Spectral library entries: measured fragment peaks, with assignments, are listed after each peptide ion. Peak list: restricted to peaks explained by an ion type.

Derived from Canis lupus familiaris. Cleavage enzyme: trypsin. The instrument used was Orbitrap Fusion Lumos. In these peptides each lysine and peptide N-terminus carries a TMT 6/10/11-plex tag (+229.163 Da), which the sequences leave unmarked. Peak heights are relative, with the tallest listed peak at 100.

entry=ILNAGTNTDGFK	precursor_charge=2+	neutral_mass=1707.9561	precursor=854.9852
mz,norm. int.,annotation
230.170,100,tag ion
315.259,35,a1
343.254,34,b1
376.275,26,y1
456.338,18,b2
570.380,13,b3
580.365,63,y3
641.418,10,b4
695.391,10,y4
796.437,7,y5
910.486,10,y6
1129.607,18,b9
1139.590,10,y9
1253.631,17,y10
1366.719,11,y11
P(correct): 99%